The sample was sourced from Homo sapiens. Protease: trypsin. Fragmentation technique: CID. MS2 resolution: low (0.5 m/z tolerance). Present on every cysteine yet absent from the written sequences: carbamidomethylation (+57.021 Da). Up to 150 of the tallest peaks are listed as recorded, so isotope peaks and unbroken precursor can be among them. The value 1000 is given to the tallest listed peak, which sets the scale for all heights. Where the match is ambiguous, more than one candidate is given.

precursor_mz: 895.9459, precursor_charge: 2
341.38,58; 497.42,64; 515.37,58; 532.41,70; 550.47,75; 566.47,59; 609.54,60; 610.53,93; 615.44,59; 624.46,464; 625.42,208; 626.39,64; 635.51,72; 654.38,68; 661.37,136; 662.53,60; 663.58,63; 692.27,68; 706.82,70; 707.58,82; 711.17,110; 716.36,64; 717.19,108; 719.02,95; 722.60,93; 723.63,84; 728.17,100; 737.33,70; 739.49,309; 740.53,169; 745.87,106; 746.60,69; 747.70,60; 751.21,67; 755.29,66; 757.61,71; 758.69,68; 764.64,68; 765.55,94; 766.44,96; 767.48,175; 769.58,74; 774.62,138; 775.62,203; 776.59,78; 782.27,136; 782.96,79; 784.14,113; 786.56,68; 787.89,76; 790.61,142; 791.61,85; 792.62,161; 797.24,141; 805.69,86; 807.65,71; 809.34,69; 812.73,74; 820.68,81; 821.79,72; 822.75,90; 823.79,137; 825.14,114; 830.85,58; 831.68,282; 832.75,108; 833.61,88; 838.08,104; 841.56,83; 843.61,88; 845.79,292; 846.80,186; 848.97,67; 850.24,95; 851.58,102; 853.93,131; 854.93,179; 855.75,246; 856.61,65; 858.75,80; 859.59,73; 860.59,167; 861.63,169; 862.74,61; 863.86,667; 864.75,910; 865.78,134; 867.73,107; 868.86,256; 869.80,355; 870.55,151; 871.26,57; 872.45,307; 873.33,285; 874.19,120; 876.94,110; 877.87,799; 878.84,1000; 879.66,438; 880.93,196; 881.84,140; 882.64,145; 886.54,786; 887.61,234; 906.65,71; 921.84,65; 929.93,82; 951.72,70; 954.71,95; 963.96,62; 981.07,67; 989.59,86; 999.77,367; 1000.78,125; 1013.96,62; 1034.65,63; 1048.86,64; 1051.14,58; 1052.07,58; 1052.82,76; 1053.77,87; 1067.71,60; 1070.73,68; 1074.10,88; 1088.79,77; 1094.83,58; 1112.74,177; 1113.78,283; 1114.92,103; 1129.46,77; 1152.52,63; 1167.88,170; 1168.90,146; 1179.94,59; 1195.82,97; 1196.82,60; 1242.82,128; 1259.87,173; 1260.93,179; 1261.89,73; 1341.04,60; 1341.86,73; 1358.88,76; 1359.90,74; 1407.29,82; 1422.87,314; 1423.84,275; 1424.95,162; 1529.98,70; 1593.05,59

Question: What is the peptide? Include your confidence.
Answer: {"TPGIYM[Oxidation]LIFDNTFSR": "very high"}

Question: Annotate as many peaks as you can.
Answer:
ion	m/z
a_4+	341.38
b_5+	532.41
y_5+	624.46
y_5+ isotope	625.42
b_6-H2O+	661.37
b_6-H2O+ isotope	662.53
y_6+	739.49
y_6+ isotope	740.53
b_7+	792.62
y_13++	797.24
y_14++	845.79
y_7+	886.54
y_8+	999.77
y_8+ isotope	1000.78
b_9-H2O+	1034.65
b_9+	1052.82
y_9+	1112.74
y_10+	1259.87
y_11+	1422.87
y_11+ isotope	1423.84
b_13+	1529.98
y_13+	1593.05

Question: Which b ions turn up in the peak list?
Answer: b5, b7, b9 and b13.

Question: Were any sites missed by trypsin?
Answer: Missed cleavages: none.

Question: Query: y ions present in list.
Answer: y5, y6, y7, y8, y9, y10, y11, y13 and y14.